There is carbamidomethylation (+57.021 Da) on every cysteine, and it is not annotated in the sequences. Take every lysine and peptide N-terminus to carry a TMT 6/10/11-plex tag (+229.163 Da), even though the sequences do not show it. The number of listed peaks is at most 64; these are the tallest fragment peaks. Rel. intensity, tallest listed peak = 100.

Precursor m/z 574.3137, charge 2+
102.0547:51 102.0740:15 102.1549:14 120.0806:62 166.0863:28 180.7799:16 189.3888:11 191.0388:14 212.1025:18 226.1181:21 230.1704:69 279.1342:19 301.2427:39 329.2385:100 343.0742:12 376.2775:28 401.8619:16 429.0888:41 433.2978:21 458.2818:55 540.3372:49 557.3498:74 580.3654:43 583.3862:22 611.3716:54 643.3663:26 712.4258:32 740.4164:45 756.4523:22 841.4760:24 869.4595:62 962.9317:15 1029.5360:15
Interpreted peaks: y1 +F (166.0863); b1 +V (329.2385); b3 +PN (540.3372); b4 +A (611.3716); b5 +E (740.4164); b6 +E (869.4595); a1 (301.2427); immonium E (102.0547); immonium F (120.0806); tag ion (230.1704)
Sequence: VPNAEELF
Est. probability: 99%
Elemental formula: C50[13C]4H83N10[15N]O16
Precursor error: +0.4 ppm
Matched intensity: 49%
Backbone bonds with an ion: 6 of 7
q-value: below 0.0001
Stretches of unproven order: P2-N3

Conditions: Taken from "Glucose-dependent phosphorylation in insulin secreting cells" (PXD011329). Source species: Rattus norvegicus. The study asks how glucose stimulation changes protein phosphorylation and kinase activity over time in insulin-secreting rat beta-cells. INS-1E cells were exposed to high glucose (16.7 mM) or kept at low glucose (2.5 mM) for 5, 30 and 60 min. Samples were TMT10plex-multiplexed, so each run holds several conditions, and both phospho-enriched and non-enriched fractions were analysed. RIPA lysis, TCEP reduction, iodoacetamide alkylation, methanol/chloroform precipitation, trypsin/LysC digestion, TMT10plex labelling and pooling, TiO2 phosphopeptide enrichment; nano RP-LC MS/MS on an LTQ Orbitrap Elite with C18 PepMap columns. The sample: strain: INS-1E; material: cell lysate; medium: Krebs-Ringer bicarbonate HEPES buffer; multiplexed conditions: high glucose 16.7 mM and low glucose 2.5 mM at 5, 30 and 60 min. Digested with trypsin. Acquisition instrument: LTQ Orbitrap Elite.